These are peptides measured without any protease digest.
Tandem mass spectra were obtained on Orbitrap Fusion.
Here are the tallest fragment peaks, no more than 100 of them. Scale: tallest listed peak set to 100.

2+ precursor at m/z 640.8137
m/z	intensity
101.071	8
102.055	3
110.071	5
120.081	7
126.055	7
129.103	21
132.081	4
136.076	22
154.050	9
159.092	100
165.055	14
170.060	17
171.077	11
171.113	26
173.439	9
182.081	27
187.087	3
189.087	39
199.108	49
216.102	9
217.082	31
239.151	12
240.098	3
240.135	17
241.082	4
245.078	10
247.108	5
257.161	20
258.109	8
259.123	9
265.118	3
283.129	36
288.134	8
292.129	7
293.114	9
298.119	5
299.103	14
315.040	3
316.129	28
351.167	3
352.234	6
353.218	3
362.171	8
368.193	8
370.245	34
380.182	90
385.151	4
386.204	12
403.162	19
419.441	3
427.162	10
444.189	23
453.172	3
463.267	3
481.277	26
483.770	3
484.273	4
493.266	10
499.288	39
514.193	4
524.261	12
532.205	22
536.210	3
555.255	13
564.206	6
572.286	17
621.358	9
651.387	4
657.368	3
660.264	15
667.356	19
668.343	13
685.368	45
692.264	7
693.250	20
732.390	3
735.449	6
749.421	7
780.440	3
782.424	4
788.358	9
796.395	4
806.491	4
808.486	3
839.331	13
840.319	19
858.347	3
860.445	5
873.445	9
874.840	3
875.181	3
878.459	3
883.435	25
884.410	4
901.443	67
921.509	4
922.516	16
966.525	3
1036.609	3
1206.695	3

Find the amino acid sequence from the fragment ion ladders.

Converting the precursor at m/z 640.8137 (2+) to neutral mass gives 1279.613 Da.

y ions, from the C-terminus, starting at water plus a proton (19.018):
y1 182.081: +163.063 = Y
y2 283.129: +101.048 = T
y3 380.182: +97.053 = P
y4 493.266: +113.084 = L/I
y5 621.358: +128.092 = K
y6 749.421: +128.063 = Q
y7 878.459: +129.038 = E
MH+ - last y ion: 402.16 = a stretch of undetermined residues

For the b series, read from the N-terminus and start from a proton (1.007):
b2 217.082: +216.075 = a gap (could be C + L/I, or D + T, or E + S, in either order)
b3 403.162: +186.080 = W
b4 532.205: +129.043 = E
b5 660.264: +128.059 = Q
b6 788.358: +128.094 = K
b7 901.443: +113.085 = L/I
From the final b ion to the whole peptide (MH+ minus water): 361.17 = a stretch of undetermined residues

Result: <216.075>WEQKLPTY, incomplete where a mass is shown. Any L could be I.

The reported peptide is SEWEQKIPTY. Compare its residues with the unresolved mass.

The gap of 216.075 is SE, calculated 216.075.
The whole peptide comes to 1279.608 Da, against 1279.613 measured.

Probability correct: 0.99
Peak assignments: 182.08 -> y1+ | 283.13 -> y2+ | 380.18 -> y3+ | 493.27 -> y4+ | 621.36 -> y5+ | 749.42 -> y6+ | 878.46 -> y7+ | 217.08 -> b2+ | 403.16 -> b3+ | 532.21 -> b4+ | 660.26 -> b5+ | 788.36 -> b6+ | 901.44 -> b7+ | 265.12 -> y2-H2O+ | 362.17 -> y3-H2O+ | 732.39 -> y6-NH3+ | 860.45 -> y7-H2O+ | 524.26 -> y8-NH3++ | 385.15 -> b3-H2O+ | 514.19 -> b4-H2O+ | 883.44 -> b7-H2O+ | 884.41 -> b7-NH3+ | 189.09 -> a2+ | 873.45 -> a7+ | 171.11 -> internal PT-CO | 199.11 -> internal PT | 240.10 -> internal EQ-H2O | 257.16 -> internal QK | 258.11 -> internal EQ | 288.13 -> internal EW-CO | 298.12 -> internal EW-H2O | 316.13 -> internal EW | 368.19 -> internal EQK-H2O | 370.25 -> internal QKI | 386.20 -> internal EQK | 444.19 -> internal WEQ | 499.29 -> internal EQKI | 572.29 -> internal WEQK | 101.07 -> immonium Q | 102.06 -> immonium E | 136.08 -> immonium Y | 159.09 -> immonium W